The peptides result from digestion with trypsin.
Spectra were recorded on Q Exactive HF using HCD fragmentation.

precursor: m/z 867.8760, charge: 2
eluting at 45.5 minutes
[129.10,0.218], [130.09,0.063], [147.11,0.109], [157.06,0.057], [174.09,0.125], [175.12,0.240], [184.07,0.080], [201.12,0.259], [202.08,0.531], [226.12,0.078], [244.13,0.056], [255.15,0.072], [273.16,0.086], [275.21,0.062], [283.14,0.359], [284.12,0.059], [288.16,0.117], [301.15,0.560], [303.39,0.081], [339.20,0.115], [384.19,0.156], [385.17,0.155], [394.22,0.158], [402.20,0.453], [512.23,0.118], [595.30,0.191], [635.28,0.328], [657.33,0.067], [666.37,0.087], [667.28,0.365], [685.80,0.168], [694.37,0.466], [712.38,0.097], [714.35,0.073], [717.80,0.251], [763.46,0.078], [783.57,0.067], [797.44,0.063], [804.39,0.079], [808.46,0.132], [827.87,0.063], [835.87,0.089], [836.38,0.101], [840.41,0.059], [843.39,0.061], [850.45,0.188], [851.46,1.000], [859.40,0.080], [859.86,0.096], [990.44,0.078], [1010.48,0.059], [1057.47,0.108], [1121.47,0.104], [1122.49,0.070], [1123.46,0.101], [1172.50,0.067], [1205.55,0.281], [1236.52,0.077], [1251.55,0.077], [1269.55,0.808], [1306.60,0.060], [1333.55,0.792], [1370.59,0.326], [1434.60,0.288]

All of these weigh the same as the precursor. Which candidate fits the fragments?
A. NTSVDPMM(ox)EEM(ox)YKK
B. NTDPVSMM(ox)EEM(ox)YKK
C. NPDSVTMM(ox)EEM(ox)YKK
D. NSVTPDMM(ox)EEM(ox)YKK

D; NSVTPDMM(ox)EEM(ox)YKK. Count of matched b and y ions: 9 for A, 6 for B, 6 for C and 13 for D.

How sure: strong, 85%
Also possible: NSVTPDM(ox)MEEM(ox)YKK, very weak, 15%
Marked peaks for the leading candidate: 147.11 y1 | 275.21 y2 | 714.35 y5 | 843.39 y6 | 990.44 y7 | 1121.47 y8 | 1333.55 y10 | 667.28 y10²⁺ | 1434.60 y11 | 717.80 y11²⁺ | 202.08 b2 | 301.15 b3 | 402.20 b4 | 129.10 y1-H2O | 130.09 y1-NH3 | 1057.47 y8-CH4SO | 1172.50 y9-CH4SO | 1269.55 y10-CH4SO | 635.28 y10-CH4SO²⁺ | 1370.59 y11-CH4SO | 685.80 y11-CH4SO²⁺ | 184.07 b2-H2O | 283.14 b3-H2O | 284.12 b3-NH3 | 384.19 b4-H2O | 385.17 b4-NH3 | 174.09 a2 | 273.16 a3 | 835.87 precursor-CH4SO²⁺ | 201.12 int VT | 288.16 int SVT | 836.38 precursor-CH4SO²⁺ M+1